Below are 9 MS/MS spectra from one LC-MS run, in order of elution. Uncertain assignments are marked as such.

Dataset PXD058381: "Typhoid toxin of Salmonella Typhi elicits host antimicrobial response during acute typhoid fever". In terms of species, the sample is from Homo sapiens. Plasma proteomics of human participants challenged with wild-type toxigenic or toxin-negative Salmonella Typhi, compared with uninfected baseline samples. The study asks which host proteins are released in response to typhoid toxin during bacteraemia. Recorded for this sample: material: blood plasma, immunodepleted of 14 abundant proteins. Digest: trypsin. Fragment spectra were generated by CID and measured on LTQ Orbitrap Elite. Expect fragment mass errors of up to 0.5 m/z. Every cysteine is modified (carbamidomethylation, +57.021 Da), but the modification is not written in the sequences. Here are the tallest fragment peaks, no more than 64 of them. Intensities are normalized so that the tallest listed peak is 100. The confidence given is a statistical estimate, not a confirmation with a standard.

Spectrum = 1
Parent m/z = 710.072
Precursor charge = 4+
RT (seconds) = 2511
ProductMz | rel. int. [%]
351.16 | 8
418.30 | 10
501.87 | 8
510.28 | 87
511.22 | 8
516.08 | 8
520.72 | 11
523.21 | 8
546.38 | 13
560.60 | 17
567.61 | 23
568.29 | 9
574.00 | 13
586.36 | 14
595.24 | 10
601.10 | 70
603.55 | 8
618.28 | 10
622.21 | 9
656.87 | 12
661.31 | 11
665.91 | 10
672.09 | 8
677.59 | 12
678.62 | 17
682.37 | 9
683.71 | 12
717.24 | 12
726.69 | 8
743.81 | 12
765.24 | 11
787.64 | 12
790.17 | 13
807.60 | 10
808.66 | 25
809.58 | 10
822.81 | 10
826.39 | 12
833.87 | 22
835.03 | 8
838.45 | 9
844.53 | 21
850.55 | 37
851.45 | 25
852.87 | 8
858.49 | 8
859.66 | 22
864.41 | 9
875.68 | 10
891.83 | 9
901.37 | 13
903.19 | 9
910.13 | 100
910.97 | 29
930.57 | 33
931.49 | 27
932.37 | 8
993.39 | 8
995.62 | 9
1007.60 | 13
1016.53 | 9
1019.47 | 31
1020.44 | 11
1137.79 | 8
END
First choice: not identified

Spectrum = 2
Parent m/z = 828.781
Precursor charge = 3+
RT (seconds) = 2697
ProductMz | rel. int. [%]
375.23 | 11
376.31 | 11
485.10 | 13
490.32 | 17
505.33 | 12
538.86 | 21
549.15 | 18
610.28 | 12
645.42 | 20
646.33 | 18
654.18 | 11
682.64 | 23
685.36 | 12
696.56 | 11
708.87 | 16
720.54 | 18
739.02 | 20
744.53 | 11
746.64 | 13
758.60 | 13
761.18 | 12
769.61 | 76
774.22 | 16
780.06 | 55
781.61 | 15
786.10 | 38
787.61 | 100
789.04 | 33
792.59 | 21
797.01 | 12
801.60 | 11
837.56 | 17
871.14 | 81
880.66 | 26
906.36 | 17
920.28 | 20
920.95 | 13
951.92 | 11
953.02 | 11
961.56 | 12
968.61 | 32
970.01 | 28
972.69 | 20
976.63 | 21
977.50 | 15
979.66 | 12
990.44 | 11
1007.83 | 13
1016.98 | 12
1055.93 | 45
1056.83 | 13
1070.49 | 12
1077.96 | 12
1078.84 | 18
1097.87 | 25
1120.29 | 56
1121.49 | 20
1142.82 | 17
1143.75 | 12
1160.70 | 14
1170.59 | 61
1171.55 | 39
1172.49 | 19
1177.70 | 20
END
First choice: KAEEEHLGILGPQLHADVGDKVK at M+1 [highly likely, 90%]
Chemical formula: C109H179N31O35; Explained intensity: 25%; Protein: Ceruloplasmin (CP, P00450); Residues: 799-821; Protein's organism: Homo sapiens
Peak annotations: b22 3+ at 780.06, b20 2+ at 1055.93, y22 3+ at 786.10, y9 at 968.61, y17 2+ at 880.66, y13 2+ at 682.64, b17 2+ at 920.28, y6 at 645.42, y14 2+ at 739.02, b11 at 1177.70, y21 2+ at 1142.82, b7 at 837.56, b14 2+ at 758.60, y12 2+ at 654.18

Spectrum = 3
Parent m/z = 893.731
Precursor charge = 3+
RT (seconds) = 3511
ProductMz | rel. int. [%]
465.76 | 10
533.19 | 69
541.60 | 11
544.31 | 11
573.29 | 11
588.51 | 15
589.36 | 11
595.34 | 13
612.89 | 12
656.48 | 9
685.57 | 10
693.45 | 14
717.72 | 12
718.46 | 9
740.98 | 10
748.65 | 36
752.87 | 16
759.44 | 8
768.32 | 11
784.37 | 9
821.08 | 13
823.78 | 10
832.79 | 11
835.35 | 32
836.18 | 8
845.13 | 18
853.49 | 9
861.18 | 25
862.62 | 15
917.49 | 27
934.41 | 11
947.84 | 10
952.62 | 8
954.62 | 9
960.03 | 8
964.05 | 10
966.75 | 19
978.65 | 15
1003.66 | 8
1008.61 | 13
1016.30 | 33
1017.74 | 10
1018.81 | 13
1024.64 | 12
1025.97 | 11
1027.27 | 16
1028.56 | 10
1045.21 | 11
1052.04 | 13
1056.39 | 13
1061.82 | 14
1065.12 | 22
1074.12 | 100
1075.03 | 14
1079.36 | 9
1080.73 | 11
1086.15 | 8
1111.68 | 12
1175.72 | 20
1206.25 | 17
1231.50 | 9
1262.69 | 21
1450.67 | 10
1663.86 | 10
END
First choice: TTGGKDEEVVQCLSD[-18.0106]GWSSQPTCR [less likely, 35%]
Peak annotations: b20 2+ at 1074.12, y4 at 533.19, y6 at 748.65, b10 at 1016.30, y7 at 835.35, b9 at 917.49, b20-H2O 2+ at 1065.12, y11 at 1262.69, y10 at 1175.72, b18 2+ at 966.75, b14 2+ at 752.87, y10 2+ at 588.51, y14 2+ at 832.79, y13 2+ at 768.32, y14 at 1663.86, y7 isotope at 836.18

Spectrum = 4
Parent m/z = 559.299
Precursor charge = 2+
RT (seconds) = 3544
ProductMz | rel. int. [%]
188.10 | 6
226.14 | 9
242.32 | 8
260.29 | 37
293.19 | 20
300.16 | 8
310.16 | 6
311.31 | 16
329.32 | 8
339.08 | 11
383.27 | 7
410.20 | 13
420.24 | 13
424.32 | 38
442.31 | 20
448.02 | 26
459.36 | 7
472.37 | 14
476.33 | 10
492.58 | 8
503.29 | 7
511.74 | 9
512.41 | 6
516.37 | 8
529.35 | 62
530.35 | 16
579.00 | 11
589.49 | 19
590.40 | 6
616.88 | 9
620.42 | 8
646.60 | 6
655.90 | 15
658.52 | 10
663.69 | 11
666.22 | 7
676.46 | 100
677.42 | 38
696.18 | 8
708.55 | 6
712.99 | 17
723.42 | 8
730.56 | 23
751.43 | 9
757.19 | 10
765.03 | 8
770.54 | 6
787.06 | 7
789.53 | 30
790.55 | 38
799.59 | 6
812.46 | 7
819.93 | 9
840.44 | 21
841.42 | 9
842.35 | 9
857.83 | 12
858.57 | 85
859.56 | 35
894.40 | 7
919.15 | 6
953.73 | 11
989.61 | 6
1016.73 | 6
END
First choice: [+27.9949]-GDKLFGPDLK [more likely than not, 80%]
Peak annotations: y6 at 676.46, b8 at 858.57, y5 at 529.35, y6 isotope at 677.42, b4-H2O at 424.32, y2 at 260.29, b8 isotope at 859.56, y7 at 789.53, b8-H2O at 840.44, b4 at 442.31, b5 at 589.49, y5 isotope at 530.35, b3-H2O at 311.31, y4 at 472.37, b3 at 329.32, y2-H2O at 242.32, y8 2+ at 459.36, y5-NH3 at 512.41, b5 isotope at 590.40

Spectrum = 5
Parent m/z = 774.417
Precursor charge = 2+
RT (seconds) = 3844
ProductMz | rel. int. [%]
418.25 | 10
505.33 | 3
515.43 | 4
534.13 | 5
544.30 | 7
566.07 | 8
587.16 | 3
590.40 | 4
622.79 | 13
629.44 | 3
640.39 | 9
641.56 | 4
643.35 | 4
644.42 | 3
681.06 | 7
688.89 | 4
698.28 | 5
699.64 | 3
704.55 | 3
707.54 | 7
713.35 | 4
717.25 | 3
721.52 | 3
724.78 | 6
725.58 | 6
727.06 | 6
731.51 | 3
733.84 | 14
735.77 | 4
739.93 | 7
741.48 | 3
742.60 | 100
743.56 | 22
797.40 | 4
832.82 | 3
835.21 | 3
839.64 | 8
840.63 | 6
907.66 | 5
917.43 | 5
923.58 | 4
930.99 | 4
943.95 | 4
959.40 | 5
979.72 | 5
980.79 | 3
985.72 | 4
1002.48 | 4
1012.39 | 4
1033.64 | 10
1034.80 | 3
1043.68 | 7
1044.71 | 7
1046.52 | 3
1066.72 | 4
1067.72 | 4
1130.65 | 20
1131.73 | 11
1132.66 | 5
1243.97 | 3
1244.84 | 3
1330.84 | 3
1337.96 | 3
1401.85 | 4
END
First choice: [+27.9949]-IYISGM[+15.9949]APRPSLAK [highly likely, 85%]
Chemical formula: C69H114N18O20S; Explained intensity: 20%; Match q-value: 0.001; Protein: Vitronectin (VTN, P04004); Residues: 354-367; Protein's organism: Homo sapiens
Peak annotations: y11 or b10 at 1130.65, y12 2+ at 622.79, y4 or b3 at 418.25, b9 at 1033.64, y8 at 839.64, y10 at 1043.68, b5-H2O at 544.30, b13 at 1401.85, y5 at 515.43, b4 at 505.33, b12 at 1330.84, b9 isotope at 1034.80

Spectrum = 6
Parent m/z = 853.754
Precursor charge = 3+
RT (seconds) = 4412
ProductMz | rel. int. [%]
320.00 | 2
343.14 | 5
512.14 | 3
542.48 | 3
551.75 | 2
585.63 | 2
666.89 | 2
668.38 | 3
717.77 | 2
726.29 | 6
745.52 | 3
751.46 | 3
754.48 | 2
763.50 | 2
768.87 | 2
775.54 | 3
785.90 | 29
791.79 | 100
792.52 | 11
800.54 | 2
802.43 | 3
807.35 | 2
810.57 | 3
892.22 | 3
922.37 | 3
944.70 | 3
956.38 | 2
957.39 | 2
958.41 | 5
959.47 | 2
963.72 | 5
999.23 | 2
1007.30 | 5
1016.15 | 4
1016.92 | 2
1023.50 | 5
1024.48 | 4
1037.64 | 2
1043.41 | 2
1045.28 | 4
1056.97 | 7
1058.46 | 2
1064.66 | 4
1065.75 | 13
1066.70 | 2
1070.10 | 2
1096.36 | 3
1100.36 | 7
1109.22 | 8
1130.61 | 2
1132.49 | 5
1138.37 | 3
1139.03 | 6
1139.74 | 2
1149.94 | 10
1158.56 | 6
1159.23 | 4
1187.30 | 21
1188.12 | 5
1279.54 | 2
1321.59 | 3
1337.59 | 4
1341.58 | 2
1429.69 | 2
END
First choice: SVPPSASHVAPT[+27.9949]ETFTYEWTVPK [less likely, 15%]; else SVPPSASHVAPTET[+27.9949]FTYEWTVPK [less likely, 10%]; else SVPPS[+27.9949]ASHVAPTETFTYEWTVPK [less likely, 5%]; else SVPPSAS[+27.9949]HVAPTETFTYEWTVPK [less likely, 5%]
Peak annotations for the leading candidate: y21 3+ at 791.79, y21-H2O 3+ at 785.90, y21 2+ at 1187.30, b21-H2O 2+ or b21-NH3 2+ at 1149.94, b20 2+ at 1109.22, b21 2+ at 1158.56, y3 at 343.14, y8 at 1023.50, y8 isotope at 1024.48, y7 at 922.37, b15 2+ at 768.87, b8 at 763.50

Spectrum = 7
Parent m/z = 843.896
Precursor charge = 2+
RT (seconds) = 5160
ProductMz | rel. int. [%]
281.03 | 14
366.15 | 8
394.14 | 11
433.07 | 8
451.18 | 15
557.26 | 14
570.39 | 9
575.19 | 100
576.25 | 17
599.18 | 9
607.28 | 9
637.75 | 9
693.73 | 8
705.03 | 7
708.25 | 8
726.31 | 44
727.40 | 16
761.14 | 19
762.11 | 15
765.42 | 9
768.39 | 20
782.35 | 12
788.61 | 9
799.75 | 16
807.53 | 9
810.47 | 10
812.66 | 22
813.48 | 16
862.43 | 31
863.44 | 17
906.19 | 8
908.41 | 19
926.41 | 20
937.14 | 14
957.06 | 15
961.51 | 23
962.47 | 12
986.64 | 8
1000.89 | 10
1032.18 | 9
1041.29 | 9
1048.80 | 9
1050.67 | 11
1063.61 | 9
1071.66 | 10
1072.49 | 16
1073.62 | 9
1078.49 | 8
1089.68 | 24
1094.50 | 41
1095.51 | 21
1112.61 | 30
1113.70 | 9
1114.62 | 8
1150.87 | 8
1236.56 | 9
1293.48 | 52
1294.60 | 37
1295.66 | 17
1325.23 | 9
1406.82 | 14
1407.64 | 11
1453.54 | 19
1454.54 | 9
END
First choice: [+27.9949]-DHLGFQVTWPDESK [highly likely, 85%]
Chemical formula: C76H107N19O25; Explained intensity: 64%; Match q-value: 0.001; Protein: Carboxypeptidase N subunit 2 (CPN2, P22792); Residues: 450-463; Protein's organism: Homo sapiens
Peak annotations: y5 at 575.19, y11 at 1293.48, b6 at 726.31, b9-H2O at 1094.50, y11 isotope at 1294.60, y7 at 862.43, b9 at 1112.61, y9 at 1089.68, y8 at 961.51, b8 at 926.41, b12 at 1453.54, y6 at 761.14, b8-H2O at 908.41, y5 isotope at 576.25, y7 isotope at 863.44, y9-NH3 at 1072.49, b6 isotope at 727.40, b4 at 451.18, y12 at 1406.82, b2 at 281.03, y8 isotope at 962.47, y12 isotope at 1407.64, b3 at 394.14, b12 isotope at 1454.54, b9 isotope at 1113.70, a5 at 570.39, y9-NH3 isotope at 1073.62, y10 at 1236.56, b6-H2O at 708.25, a3 at 366.15, b4-H2O at 433.07

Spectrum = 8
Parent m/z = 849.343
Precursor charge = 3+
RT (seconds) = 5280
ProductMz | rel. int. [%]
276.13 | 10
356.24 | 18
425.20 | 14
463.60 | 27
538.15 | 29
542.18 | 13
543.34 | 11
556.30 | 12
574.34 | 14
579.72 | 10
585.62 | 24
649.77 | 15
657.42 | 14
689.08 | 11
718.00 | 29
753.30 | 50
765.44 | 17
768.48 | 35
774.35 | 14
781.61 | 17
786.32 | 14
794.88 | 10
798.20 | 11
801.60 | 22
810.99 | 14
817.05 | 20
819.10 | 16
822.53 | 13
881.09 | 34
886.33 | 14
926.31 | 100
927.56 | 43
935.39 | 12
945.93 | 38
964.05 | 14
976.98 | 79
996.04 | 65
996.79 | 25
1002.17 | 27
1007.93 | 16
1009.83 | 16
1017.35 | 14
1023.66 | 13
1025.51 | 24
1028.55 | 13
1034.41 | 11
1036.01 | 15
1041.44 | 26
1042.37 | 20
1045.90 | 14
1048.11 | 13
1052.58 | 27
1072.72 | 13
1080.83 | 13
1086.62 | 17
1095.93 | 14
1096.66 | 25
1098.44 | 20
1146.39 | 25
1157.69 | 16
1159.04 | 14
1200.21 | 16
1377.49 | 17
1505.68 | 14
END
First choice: unassigned

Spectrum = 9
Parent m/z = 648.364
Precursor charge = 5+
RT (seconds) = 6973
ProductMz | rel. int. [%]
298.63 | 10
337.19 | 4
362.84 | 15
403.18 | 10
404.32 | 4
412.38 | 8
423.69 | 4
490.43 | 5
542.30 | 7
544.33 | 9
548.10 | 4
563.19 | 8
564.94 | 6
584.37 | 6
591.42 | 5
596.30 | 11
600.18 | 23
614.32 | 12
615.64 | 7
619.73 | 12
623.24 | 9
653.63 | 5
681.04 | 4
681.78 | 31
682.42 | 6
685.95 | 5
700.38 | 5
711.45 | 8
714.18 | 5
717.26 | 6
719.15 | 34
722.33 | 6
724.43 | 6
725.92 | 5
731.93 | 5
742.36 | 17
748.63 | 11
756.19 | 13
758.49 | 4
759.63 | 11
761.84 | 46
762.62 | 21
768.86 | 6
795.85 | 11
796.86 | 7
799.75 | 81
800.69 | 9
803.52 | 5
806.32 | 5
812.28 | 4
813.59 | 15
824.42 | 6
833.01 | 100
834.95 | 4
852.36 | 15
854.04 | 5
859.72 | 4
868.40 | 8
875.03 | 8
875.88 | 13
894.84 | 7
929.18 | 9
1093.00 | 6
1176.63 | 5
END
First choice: RVAEGTQVLELPFKGDDITMVLILPKPEK at M+1 [less likely, 30%]
Peak annotations: y21 3+ at 799.75, y20 3+ at 761.84, y19 3+ at 719.15, b7 at 742.36, b15 2+ at 813.59, b6 at 614.32, b6-H2O at 596.30, y6 at 711.45, b10 2+ at 542.30, b7-H2O at 724.43, y10 2+ at 584.37, y15 2+ at 834.95